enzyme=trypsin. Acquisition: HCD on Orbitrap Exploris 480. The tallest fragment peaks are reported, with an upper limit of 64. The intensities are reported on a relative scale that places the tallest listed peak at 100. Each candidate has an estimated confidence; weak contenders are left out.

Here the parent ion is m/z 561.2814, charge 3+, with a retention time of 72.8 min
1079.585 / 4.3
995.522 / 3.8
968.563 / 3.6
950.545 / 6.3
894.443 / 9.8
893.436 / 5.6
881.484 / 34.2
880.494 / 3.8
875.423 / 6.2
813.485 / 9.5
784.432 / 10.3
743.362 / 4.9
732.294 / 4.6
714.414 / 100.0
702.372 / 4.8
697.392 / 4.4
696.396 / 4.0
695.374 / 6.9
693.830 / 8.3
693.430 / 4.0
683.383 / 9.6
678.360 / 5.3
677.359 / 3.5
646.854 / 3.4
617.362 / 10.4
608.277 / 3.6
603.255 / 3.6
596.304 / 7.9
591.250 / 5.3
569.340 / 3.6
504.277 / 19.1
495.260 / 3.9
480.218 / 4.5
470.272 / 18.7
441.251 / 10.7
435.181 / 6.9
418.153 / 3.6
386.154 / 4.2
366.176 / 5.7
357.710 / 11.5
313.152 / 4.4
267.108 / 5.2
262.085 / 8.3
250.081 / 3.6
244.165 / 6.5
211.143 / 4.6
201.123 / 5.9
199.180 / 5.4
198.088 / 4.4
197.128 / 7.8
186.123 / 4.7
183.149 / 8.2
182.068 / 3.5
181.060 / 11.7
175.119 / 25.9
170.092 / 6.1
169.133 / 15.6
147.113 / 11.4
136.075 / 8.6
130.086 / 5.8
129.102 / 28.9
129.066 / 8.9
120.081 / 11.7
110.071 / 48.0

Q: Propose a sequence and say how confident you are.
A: NM(+15.99)QNVEHVPLTLDR
Posterior probability: 0.99
Could also be: n/a

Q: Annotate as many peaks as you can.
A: 110.071 H immonium, 169.133 int(VP-CO), 175.119 y(1), 183.149 int(PL-CO), 197.128 int(VP), 198.088 b(2)-CH4SO, 211.143 int(PL), 262.085 b(2), 267.108 int(EH), 357.710 y(6) 2+, 366.176 int(VEH), 435.181 b(7) 2+, 480.218 int(NVEH), 504.277 y(4), 603.255 b(5), 617.362 y(5), 646.854 y(11) 2+, 696.396 y(6)-H2O, 697.392 y(6)-NH3, 702.372 y(12)-NH3 2+, 714.414 y(6), 732.294 b(6), 813.485 y(7), 950.545 y(8), 1079.585 y(9)